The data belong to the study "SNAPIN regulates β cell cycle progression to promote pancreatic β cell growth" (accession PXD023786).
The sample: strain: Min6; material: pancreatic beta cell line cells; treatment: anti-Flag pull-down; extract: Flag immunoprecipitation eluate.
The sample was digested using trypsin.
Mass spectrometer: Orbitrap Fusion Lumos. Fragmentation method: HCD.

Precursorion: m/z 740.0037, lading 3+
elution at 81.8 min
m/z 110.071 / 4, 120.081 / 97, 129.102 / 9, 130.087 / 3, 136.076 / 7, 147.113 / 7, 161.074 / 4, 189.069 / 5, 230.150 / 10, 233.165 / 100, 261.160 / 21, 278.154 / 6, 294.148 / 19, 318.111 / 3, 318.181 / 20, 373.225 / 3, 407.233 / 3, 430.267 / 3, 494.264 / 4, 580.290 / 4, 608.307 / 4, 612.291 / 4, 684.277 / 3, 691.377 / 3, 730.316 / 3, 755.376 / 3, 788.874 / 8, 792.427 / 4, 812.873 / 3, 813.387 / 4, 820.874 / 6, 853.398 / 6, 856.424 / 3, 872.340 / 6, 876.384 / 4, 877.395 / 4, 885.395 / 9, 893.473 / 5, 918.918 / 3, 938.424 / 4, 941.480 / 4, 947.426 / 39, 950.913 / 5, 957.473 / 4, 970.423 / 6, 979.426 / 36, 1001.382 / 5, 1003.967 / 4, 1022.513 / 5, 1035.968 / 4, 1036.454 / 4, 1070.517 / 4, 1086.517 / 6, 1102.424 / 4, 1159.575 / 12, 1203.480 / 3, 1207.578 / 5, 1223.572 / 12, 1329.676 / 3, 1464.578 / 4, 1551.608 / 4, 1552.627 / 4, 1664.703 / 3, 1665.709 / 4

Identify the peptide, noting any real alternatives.
FLGMESC[+57.0215]GIHETTFNSIM[+15.9949]K
Posterior probability: 99%

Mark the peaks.
147.113 y1, 294.148 y2, 407.233 y3, 494.264 y4, 608.307 y5, 755.376 y6, 856.424 y7, 957.473 y8, 1086.517 y9, 1223.572 y10, 612.291 y10^2+, 820.874 y14^2+, 885.395 y15^2+, 950.913 y16^2+, 979.426 y17^2+, 1035.968 y18^2+, 261.160 b2, 318.181 b3, 1036.454 b18^2+, 129.102 y1-18, 130.087 y1-17, 230.150 y2-64, 430.267 y4-64, 691.377 y6-64, 792.427 y7-64, 893.473 y8-64, 1022.513 y9-64, 1159.575 y10-64, 580.290 y10-64^2+, 1329.676 y12-64, 788.874 y14-64^2+, 853.398 y15-64^2+, 876.384 y15-18^2+, 918.918 y16-64^2+, 947.426 y17-64^2+, 970.423 y17-18^2+, 1003.967 y18-64^2+, 233.165 a2, 161.074 internal-GM-28, 189.069 internal-GM, 318.111 internal-GME, 110.071 imm(H), 120.081 imm(F)

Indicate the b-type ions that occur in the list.
b2, b3 and b18.

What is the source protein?
Actin, cytoplasmic 2 (Actg1, P63260), residues 266 to 284; the same sequence is also encoded elsewhere (other genes: 1).

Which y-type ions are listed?
y1, y2, y3, y4, y5, y6, y7, y8, y9, y10, y14, y15, y16, y17 and y18.